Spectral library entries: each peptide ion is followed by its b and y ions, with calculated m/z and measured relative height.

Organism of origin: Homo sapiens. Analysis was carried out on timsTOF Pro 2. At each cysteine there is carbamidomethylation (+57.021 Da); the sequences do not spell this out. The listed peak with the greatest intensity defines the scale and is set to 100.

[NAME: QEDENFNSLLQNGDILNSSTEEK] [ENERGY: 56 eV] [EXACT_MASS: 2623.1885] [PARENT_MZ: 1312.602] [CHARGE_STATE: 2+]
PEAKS
276.155, 54 y2 / 502.178, 96 b4 / 593.278, 49 y5 / 616.221, 39 b5 / 680.310, 40 y6 / 763.289, 49 b6
877.332, 25 b7 / 907.437, 54 y8 / 1020.521, 57 y9 / 1077.448, 100 b9 / 1190.532, 99 b10 / 1192.569, 13 y11
1306.612, 60 y12 / 1432.634, 8 b12

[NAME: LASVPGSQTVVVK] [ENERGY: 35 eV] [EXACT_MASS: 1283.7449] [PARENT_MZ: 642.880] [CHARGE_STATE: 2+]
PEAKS
185.128, 6 b2 / 246.181, 7 y2 / 272.160, 16 b3 / 345.250, 5 y3 / 371.229, 7 b4 / 444.318, 5 y4
545.366, 13 y5 / 673.424, 3 y6 / 740.394, 4 b8 / 760.456, 9 y7 / 817.478, 13 y8 / 841.441, 5 b9
914.531, 100 y9 / 940.510, 4 b10 / 1013.599, 3 y10 / 1039.578, 1 b11 / 1100.631, 8 y11 / 1171.668, 3 y12

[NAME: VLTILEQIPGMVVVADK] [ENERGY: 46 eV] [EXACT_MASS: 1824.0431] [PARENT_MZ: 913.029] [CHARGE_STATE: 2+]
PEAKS
213.160, 19 b2 / 262.140, 11 y2 / 314.207, 14 b3 / 333.177, 18 y3 / 427.292, 29 b4 / 432.245, 45 y4
531.314, 27 y5 / 540.376, 14 b5 / 630.382, 19 y6 / 669.418, 39 b6 / 761.423, 14 y7 / 797.477, 25 b7
818.444, 15 y8 / 910.561, 20 b8 / 915.497, 100 y9 / 1028.581, 31 y10 / 1064.635, 12 b10 / 1156.639, 31 y11
1285.682, 22 y12 / 1398.766, 13 y13 / 1511.850, 13 y14

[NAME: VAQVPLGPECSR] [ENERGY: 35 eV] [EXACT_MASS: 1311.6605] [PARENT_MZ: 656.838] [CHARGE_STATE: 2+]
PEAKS
299.171, 79 b3 / 398.240, 72 b4 / 648.277, 100 y5 / 705.298, 29 y6 / 818.383, 51 y7 / 915.435, 59 y8
1014.504, 51 y9 / 1142.562, 57 y10

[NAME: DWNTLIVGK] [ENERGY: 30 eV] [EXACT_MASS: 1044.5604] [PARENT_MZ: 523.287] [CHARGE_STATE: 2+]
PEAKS
302.114, 55 b2 / 303.203, 39 y3 / 416.156, 28 b3 / 416.287, 68 y4 / 529.371, 35 y5 / 630.288, 4 b5
630.419, 53 y6 / 744.461, 100 y7

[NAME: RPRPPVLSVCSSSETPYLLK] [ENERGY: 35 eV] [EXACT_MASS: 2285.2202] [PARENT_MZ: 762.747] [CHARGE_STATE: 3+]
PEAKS
501.814, 100 b9^2 / 633.397, 54 y5 / 776.899, 77 b14^2 / 827.422, 67 b15^2 / 957.481, 52 b17^2 / 1014.023, 45 b18^2
1070.565, 61 b19^2

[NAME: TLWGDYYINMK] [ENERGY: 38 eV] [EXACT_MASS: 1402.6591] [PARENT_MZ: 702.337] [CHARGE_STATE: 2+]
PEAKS
392.196, 45 y3 / 668.344, 100 y5 / 831.407, 52 y6 / 946.434, 96 y7 / 1003.455, 96 y8 / 1189.535, 74 y9

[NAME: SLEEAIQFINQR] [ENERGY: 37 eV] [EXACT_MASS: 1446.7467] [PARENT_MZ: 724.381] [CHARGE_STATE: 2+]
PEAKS
330.166, 38 b3 / 417.220, 48 y3 / 530.246, 54 b5 / 530.305, 56 y4 / 643.330, 47 b6 / 677.373, 100 y5
805.432, 16 y6 / 918.516, 52 y7 / 989.553, 22 y8 / 1118.595, 58 y9 / 1247.638, 6 y10

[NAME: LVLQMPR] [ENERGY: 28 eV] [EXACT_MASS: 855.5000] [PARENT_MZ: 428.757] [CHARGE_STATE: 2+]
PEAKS
272.172, 29 y2 / 403.212, 29 y3 / 531.271, 68 y4 / 644.355, 100 y5 / 743.423, 37 y6

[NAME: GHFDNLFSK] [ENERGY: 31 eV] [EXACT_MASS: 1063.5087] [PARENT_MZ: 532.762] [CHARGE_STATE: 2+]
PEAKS
342.156, 30 b3 / 381.213, 33 y3 / 457.183, 36 b4 / 494.297, 55 y4 / 571.226, 100 b5 / 608.340, 49 y5
684.310, 85 b6 / 723.367, 36 y6 / 831.378, 23 b7 / 870.436, 49 y7

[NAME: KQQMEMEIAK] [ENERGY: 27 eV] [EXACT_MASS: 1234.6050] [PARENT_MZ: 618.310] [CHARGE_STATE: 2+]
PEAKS
257.161, 7 b2 / 385.219, 67 b3 / 516.260, 83 b4 / 720.360, 77 y6 / 851.400, 73 y7 / 979.459, 100 y8
1107.517, 55 y9

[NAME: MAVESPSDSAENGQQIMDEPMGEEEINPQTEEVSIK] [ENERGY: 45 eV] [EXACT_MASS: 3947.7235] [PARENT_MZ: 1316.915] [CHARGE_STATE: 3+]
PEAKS
260.197, 100 y2 / 347.229, 48 y3 / 431.196, 71 b4 / 446.297, 64 y4 / 518.228, 21 b5 / 572.796, 58 y10^2
575.340, 35 y5 / 615.281, 36 b6 / 629.338, 69 y11^2 / 702.313, 48 b7 / 704.383, 96 y6 / 805.430, 50 y7
817.340, 57 b8 / 851.413, 89 y15^2 / 916.933, 66 y16^2 / 965.459, 28 y17^2 / 1029.980, 48 y18^2 / 1030.542, 69 y9
1087.494, 68 y19^2 / 1104.451, 35 b11 / 1144.584, 32 y10 / 1153.014, 84 y20^2 / 1209.556, 84 y21^2 / 1218.494, 60 b12
1403.574, 62 b14